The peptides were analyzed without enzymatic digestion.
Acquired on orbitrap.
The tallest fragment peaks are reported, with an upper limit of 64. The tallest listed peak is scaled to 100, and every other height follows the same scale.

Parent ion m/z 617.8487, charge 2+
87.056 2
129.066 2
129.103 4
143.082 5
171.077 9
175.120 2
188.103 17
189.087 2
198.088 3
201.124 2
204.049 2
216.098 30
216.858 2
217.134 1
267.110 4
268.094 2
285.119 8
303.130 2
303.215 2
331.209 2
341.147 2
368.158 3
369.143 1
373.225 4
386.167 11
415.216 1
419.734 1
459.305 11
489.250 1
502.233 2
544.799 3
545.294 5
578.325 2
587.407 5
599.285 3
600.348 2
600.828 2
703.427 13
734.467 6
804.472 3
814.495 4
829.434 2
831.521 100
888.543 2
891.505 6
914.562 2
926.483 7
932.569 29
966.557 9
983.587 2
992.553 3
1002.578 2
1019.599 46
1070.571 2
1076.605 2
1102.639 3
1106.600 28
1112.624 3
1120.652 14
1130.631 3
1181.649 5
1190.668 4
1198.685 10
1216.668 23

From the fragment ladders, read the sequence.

The neutral mass calculated from the precursor m/z 617.8487 and charge 2+ is 1233.683 Da.

We read the y series from the C-terminus, starting from water plus a proton (19.018):
y2 303.215: +284.197 = a gap that fits K + R (order open)
y? 459.305: +156.090 = a gap that fits R, or G + V (order open)
y? 587.407: +128.102 = K
y? 734.467: +147.060 = F
y? 831.521: +97.054 = P
y? 932.569: +101.048 = T
y? 1019.599: +87.030 = S
y? 1120.652: +101.053 = T
From the final y ion to the whole peptide (MH+): 114.04 = N

b series, N-terminal end first, starting from the mass of a proton (1.007):
b2 216.098: +215.091 = a gap that fits N + T, or Q + S (order open)
b3 303.130: +87.032 = S

Combined: NTSTPFK[156.090][284.197]. These steps give only the mass of each gap.

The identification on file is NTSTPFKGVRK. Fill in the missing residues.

Gap 156.090 -> GV (156.090)
Gap 284.197 -> RK (284.196)
The peptide's calculated mass is 1233.683 Da.

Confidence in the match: 99%
Peak labels: 831.521 = y7, 1019.599 = y9, 216.098 = b2, 932.569 = y8, 188.103 = a2, 1120.652 = y10, 459.305 = y4, 386.167 = b4-H2O, 171.077 = int. TS-H2O, 285.119 = b3-H2O, 734.467 = y6, 587.407 = y5, 129.103 = y1-H2O, 814.495 = y7-NH3, 373.225 = int. PFK, 198.088 = b2-H2O, 1102.639 = y10-H2O, 544.799 = b10^2, 87.056 = a1, 303.215 = y2, 303.130 = b3, 1070.571 = b10-H2O, 189.087 = int. TS, 1002.578 = y9-NH3, 914.562 = y8-H2O